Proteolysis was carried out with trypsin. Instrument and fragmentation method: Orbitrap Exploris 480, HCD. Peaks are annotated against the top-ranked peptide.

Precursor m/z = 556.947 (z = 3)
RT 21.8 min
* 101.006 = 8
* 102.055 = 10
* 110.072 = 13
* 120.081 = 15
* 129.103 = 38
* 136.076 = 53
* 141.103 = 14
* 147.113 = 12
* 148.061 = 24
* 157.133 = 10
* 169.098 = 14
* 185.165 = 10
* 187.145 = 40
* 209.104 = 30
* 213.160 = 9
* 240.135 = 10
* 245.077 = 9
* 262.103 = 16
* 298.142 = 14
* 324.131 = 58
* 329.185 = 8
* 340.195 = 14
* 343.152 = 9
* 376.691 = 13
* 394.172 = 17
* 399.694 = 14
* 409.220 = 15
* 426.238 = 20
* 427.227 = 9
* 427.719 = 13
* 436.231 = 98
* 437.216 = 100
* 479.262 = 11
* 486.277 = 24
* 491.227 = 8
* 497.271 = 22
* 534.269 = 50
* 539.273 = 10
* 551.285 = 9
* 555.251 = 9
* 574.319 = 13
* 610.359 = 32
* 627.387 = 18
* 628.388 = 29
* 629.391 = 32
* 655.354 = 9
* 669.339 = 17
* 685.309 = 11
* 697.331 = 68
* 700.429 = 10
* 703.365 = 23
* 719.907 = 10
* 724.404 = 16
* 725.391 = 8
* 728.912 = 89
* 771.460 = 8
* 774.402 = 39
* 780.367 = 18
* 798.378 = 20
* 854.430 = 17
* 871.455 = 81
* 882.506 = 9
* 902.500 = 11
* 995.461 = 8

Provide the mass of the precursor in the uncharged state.
Neutral mass = 3 × (m/z − 1.00728) = 1667.819 Da.

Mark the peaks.
148.061 is y1 +E, 262.103 is y2 +N, 574.319 is y5 +KAL, 703.365 is y6 +E, 774.402 is y7 +A, 871.455 is y8 +P, 436.231 is y8 2+, 209.104 is b2 +AH, 324.131 is b3 +D, 437.216 is b4 +L, 534.269 is b5 +P, 697.331 is b6 +Y, 798.378 is b7 +T, 399.694 is b7 2+, 245.077 is y2-NH3, 854.430 is y8-NH3, 427.227 is y8-H2O 2+, 427.719 is y8-NH3 2+, 780.367 is b7-H2O, 409.220 is a4, 669.339 is a6, 141.103 is int PA-CO, 169.098 is int PA, 298.142 is int PAE, 329.185 is int AEK, 426.238 is int PAEK, 497.271 is int PAEKA, 610.359 is int PAEKAL, 102.055 is E immonium, 110.072 is H immonium, 136.076 is Y immonium

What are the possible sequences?
AHDLPYTPAEKALNE
Confidence: 99%